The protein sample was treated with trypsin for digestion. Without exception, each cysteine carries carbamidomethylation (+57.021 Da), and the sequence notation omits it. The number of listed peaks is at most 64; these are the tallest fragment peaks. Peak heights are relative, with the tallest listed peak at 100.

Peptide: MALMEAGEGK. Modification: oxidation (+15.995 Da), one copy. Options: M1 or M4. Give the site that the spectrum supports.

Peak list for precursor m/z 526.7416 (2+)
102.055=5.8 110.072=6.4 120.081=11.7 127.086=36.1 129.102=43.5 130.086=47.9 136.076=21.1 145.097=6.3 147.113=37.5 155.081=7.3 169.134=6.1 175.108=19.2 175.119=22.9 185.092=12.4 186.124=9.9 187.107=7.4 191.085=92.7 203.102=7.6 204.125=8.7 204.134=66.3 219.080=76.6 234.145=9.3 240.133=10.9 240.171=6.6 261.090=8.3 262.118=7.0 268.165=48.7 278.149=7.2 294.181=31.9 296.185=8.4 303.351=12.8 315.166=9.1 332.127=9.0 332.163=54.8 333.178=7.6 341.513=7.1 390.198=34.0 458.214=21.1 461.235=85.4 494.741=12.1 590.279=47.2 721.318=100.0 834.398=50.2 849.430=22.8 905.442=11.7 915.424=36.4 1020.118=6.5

The location is M1: M[Oxidation]ALMEAGEGK. It is M1, and not M4, that fits b2+ at 219.080, b3+ at 332.163 and y7+ at 721.318.

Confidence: 0.99
Peak identities: imm(E) at 102.055; y1-H2O+ at 129.102; y1-NH3+ at 130.086; y1+ at 147.113; b2-CH4SO+ at 155.081; y2-H2O+ at 186.124; y2-NH3+ at 187.107; a2+ at 191.085; y2+ at 204.134; b2+ at 219.080; ME internal at 261.090; b3-CH4SO+ at 268.165; y3-H2O+ at 315.166; MEA internal at 332.127; b3+ at 332.163; y3+ at 333.178; y4+ at 390.198; y5+ at 461.235; p-CH4SO++ at 494.741; y6+ at 590.279; y7+ at 721.318; y8+ at 834.398; y9+ at 905.442